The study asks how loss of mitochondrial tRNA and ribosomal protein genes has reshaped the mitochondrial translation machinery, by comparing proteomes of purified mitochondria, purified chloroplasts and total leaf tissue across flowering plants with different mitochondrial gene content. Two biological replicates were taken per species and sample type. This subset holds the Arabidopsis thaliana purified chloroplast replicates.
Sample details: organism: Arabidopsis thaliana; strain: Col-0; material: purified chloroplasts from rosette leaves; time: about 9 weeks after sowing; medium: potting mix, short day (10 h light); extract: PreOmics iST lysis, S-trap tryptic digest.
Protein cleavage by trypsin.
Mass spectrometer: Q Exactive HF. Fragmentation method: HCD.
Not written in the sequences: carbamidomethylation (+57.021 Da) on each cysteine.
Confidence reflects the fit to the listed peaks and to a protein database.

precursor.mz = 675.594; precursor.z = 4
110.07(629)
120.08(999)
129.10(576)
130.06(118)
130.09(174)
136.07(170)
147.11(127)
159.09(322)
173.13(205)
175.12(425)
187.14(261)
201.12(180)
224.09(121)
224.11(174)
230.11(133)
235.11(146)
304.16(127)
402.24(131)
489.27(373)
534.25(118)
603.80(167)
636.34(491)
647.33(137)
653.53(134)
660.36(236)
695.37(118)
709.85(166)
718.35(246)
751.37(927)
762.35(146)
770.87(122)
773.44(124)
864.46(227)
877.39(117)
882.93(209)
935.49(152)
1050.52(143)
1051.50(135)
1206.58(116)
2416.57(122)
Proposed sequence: KKNEEETSLFTQLTDALDFSQVR [0.99]
PTMs: none
Elemental formula: C117H187N31O42
Explained intensity: 60%
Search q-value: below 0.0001
Protein match: GATA-type transcription activator N-terminal domain-containing protein (At3g56290, A0A384KZA2)
Position in protein: 49-71
Precursor neutral mass: 2698.347 Da
Order not shown by the fragments: N3-F10, T11-Q12, L13-T14, Q21-V22
Fragment ions: immonium F = 120.08, y6 = 751.37, b2(2+) = 129.10, y5 = 636.34, y1 = 175.12, y4 = 489.27, b12(2+) = 718.35, y7 = 864.46, b15(2+) = 882.93, SL-28 internal = 173.13, SL internal = 201.12, b10(2+) = 603.80, y8 = 935.49, FS internal = 235.11, y9 = 1050.52, TQ internal = 230.11, y3 = 402.24, b10 = 1206.58